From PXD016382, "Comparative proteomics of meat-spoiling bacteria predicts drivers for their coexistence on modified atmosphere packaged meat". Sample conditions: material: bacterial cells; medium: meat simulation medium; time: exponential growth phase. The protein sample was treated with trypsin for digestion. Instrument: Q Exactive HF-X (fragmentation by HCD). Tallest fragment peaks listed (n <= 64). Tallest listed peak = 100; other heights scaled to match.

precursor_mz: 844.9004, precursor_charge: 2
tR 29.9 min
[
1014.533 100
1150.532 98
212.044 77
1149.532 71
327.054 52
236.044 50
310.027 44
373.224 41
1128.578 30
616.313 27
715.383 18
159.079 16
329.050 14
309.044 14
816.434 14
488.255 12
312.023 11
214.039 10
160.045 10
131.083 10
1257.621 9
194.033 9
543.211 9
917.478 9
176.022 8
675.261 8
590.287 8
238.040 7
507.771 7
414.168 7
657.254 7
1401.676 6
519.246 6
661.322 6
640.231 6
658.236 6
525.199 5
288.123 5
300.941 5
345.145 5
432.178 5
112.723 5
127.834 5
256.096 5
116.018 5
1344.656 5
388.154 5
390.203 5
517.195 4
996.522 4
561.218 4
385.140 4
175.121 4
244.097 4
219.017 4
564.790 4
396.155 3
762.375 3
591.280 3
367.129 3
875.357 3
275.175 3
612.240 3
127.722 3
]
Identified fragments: a(2) 131.083 | b(2) 159.079 | y(1) 175.121 | b(3) 288.123 | b(4) 345.145 | y(3) 373.224 | b(5)-18 414.168 | b(5) 432.178 | y(4) 488.255 | y(9)^2+ 507.771 | b(6)-18 543.211 | b(6) 561.218 | y(10)^2+ 564.790 | y(5) 616.313 | b(7)-18 657.254 | b(7)-17 658.236 | b(7) 675.261 | y(6) 715.383 | y(7) 816.434 | y(8) 917.478 | y(9)-18 996.522 | y(9) 1014.533 | y(10) 1128.578 | y(11) 1257.621 | y(12) 1344.656 | y(13) 1401.676
Matches:
1. SAEGSENPTTVQDPTR	0.99
Modified residues: none
Formula: C67H109N21O30
Matched intensity: 39%
Bonds covered: 13 of 15
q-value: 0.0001
Measured neutral mass: 1687.786 Da
Residues the ladder does not order: S1-A2, P14-T15